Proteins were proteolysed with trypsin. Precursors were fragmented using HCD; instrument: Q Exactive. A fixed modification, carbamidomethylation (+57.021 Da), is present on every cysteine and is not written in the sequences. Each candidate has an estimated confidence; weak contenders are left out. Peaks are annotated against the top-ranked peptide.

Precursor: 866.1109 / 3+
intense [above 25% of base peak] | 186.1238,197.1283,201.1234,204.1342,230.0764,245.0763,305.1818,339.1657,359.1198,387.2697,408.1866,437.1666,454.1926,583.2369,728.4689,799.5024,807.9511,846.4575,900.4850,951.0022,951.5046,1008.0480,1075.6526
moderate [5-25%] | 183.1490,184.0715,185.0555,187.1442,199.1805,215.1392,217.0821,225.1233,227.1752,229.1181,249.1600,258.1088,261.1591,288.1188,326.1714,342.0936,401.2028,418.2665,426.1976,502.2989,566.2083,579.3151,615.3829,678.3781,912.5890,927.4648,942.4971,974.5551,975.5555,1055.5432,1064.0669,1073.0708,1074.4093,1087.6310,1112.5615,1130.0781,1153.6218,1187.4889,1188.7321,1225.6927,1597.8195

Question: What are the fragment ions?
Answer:
- y17²⁺ isotope, 951.5046
- b4, 454.1926
- y17²⁺, 951.0022
- y3, 305.1818
- a2, 197.1283
- b3, 339.1657
- y2, 204.1342
- b5, 583.2369
- y8, 846.4575
- y16²⁺, 900.4850
- int NDE, 359.1198
- y2-H2O, 186.1238
- b4-NH3, 437.1666
- y4-NH3²⁺, 201.1234
- b2, 225.1233
- int TAD, 288.1188
- a4, 426.1976
- y10, 1087.6310
- y4, 418.2665
- b5-NH3, 566.2083
- int ITAD, 401.2028
- y17-NH3²⁺, 942.4971
- y9, 974.5551

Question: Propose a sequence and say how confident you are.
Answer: [Gln->pyro-Glu]-QINDEITADIFEHLKGLEEITGK
Probability correct: 0.99